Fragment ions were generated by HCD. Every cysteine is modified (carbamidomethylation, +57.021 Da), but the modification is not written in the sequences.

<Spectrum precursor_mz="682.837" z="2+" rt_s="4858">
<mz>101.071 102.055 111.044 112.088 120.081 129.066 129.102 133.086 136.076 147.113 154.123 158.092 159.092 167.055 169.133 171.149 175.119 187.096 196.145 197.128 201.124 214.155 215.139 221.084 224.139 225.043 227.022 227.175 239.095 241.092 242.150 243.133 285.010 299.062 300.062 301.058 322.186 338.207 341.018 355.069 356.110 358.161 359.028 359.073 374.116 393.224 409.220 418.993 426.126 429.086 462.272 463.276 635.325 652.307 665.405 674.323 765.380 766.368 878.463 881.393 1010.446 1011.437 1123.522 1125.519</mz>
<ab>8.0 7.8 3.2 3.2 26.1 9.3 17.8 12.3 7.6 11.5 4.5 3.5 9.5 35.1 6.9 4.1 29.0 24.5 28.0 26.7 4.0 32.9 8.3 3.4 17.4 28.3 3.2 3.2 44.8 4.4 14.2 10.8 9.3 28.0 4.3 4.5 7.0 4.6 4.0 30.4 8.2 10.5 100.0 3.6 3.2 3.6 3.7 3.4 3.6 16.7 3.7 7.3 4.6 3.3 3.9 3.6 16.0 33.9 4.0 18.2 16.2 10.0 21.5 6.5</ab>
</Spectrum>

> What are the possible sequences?
1) QLLEDMQNAFR	99%

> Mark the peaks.
* 175.119 = y1 +R
* 322.186 = y2 +F
* 393.224 = y3 +A
* 635.325 = y5 +QN
* 766.368 = y6 +M
* 881.393 = y7 +D
* 1123.522 = y9 +LE
* 242.150 = b2 +QL
* 158.092 = y1-NH3
* 224.139 = b2-H2O
* 338.207 = b3-NH3
* 101.071 = a1
* 214.155 = a2
* 674.323 = precursor-NH3++
* 358.161 = LED internal
* 102.055 = E immonium
* 112.088 = R-NH3 immonium
* 120.081 = F immonium

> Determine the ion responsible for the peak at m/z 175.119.
m/z 175.119 is due to y1, that is, the last residue (R), charge 1+.

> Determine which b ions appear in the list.
b2.

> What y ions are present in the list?
y1, y2, y3, y5, y6, y7 and y9.

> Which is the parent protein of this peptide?
V-type proton ATPase catalytic subunit A (ATP6V1A, P38606), residues 603 to 613.